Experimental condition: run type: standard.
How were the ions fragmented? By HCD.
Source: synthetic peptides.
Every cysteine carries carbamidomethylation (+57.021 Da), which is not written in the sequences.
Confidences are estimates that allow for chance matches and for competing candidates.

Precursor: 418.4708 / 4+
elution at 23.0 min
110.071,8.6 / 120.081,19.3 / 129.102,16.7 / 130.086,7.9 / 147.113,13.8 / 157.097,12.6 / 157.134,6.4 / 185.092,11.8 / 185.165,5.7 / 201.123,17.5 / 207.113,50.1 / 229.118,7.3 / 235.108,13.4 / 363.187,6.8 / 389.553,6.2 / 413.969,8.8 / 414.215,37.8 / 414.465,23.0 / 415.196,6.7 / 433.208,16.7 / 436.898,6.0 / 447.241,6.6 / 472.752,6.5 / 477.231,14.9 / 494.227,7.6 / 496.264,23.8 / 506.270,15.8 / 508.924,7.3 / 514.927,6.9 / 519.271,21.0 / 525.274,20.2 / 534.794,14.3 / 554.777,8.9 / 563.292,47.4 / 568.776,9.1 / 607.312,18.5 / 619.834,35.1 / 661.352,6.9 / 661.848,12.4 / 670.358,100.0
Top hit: PSFTLNQRIHNSEK [firm, 99%]
Elemental formula: C72H115N23O23 | Calculated monoisotopic mass: 1669.8536 Da | Precursor mass error: +0.3 ppm | Intensity explained: 82% | Bonds covered: 10 of 13 | Precursor neutral mass: 1669.854 Da
Peak labels:
110.071,8.6 = Imm-H / 120.081,19.3 = Imm-F / 129.102,16.7 = y1-H2O / 130.086,7.9 = y1-NH3 / 147.113,13.8 = y1 / 157.097,12.6 = a2 / 157.134,6.4 = n/a / 185.092,11.8 = b2 / 185.165,5.7 = n/a / 201.123,17.5 = n/a / 207.113,50.1 = internal SF-CO / 229.118,7.3 = n/a / 235.108,13.4 = internal SF / 363.187,6.8 = y3 / 389.553,6.2 = n/a / 413.969,8.8 = p-H2O⁴⁺ / 414.215,37.8 = p-NH3⁴⁺ / 414.465,23.0 = p-NH3⁴⁺ M+1 / 415.196,6.7 = b4-H2O / 433.208,16.7 = b4 / 436.898,6.0 = b11³⁺ / 447.241,6.6 = y11³⁺ / 472.752,6.5 = b8²⁺ / 477.231,14.9 = y4 / 494.227,7.6 = n/a / 496.264,23.8 = y12³⁺ / 506.270,15.8 = y8²⁺ / 508.924,7.3 = b13³⁺ / 514.927,6.9 = n/a / 519.271,21.0 = n/a / 525.274,20.2 = y13³⁺ / 534.794,14.3 = n/a / 554.777,8.9 = y9-NH3²⁺ / 563.292,47.4 = y9²⁺ / 568.776,9.1 = n/a / 607.312,18.5 = n/a / 619.834,35.1 = y10²⁺ / 661.352,6.9 = y11-H2O²⁺ / 661.848,12.4 = y11-NH3²⁺ / 670.358,100.0 = y11²⁺